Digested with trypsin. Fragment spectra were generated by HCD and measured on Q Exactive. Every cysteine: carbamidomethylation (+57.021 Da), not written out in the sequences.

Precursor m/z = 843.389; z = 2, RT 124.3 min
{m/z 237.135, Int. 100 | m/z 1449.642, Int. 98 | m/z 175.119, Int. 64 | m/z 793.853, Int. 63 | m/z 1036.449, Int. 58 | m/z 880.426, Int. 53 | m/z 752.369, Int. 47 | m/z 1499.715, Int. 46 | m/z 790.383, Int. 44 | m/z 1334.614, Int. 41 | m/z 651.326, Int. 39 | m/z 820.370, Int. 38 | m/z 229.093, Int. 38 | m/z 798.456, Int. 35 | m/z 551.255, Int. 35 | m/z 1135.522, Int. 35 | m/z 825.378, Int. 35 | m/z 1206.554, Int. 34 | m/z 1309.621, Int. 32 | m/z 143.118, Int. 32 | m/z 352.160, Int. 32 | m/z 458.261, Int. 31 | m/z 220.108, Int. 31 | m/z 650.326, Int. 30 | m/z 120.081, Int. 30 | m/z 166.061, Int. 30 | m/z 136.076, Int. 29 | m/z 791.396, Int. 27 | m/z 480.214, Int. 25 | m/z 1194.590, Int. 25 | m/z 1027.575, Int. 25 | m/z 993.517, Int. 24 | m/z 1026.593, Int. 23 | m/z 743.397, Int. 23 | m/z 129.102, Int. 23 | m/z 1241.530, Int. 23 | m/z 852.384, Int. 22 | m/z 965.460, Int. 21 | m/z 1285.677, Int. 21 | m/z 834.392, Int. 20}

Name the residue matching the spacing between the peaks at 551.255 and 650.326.
Taking the difference yields 99.071, in agreement with valine (V), residue mass 99.068.

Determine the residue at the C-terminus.
It is arginine (R).

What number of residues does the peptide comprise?
The peptide has 15 residues.

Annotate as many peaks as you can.
175.119 y1, 820.370 y6, 1036.449 y8, 1135.522 y9, 1206.554 y10, 1334.614 y12, 1449.642 y13, 793.853 y14(2+), 237.135 b2, 352.160 b3, 480.214 b5, 551.255 b6, 650.326 b7

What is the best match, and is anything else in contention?
VHDGAAVTDWMAQER (99%)

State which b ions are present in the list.
b2, b3, b5, b6 and b7.

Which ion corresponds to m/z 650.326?
The annotation at m/z 650.326 is b7, which stands for the first 7 residues (VHDGAAV), charge 1+.

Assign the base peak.
The annotation at m/z 237.135 is b2, which stands for the first 2 residues (VH), charge 1+.